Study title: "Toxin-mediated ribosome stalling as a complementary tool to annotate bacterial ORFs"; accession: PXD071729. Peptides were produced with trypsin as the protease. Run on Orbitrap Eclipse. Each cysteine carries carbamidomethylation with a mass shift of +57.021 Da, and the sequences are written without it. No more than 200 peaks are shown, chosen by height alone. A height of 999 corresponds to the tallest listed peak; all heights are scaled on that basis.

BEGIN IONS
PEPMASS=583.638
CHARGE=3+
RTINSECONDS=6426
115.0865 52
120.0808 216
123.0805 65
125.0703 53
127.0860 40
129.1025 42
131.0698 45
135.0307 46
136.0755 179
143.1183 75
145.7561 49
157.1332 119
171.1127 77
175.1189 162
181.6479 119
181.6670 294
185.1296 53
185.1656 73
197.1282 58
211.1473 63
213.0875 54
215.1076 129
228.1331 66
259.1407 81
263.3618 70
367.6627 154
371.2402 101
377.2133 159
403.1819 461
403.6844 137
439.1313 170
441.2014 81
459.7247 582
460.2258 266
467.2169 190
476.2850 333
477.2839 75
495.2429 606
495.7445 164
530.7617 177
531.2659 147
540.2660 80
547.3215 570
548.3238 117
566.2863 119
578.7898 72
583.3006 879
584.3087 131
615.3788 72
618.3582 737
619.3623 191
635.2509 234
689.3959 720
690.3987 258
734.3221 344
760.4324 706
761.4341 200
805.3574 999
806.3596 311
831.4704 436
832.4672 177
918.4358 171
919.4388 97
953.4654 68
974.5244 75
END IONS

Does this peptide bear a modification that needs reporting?
None.

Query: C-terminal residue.
The residue is arginine (R).

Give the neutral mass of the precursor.
First m/z − 1.00728, then × 3: 1747.892 Da.

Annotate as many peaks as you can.
y1 +R = 175.1189 | y3 +TT = 377.2133 | y4 +V = 476.2850 | y5 +A = 547.3215 | y6 +A = 618.3582 | y7 +A = 689.3959 | y8 +A = 760.4324 | y9 +A = 831.4704 | b3 +CYD = 439.1313 | b5 +PV = 635.2509 | b6 +V = 734.3221 | b7 +A = 805.3574 | b8 +L = 918.4358 | y2-NH3 = 259.1407 | int. VA-CO = 143.1183 | int. AL-CO = 157.1332 | int. VA = 171.1127 | int. AL = 185.1296 | int. PV = 197.1282 | int. DP = 213.0875 | imm(Y) = 136.0755 | y4+i = 477.2839 | y5+i = 548.3238 | y6+i = 619.3623 | y7+i = 690.3987 | y8+i = 761.4341 | b7+i = 806.3596 | y9+i = 832.4672 | b8+i = 919.4388

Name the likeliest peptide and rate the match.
{"CYDPVVALAAAAAVTTR": "confident, 99%"}

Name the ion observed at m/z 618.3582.
The identity of the m/z 618.3582 peak is y6: the last 6 residues (AAVTTR), charge 1+.

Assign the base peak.
m/z 805.3574 is assigned as b7, that is, the first 7 residues (CYDPVVA), charge 1+.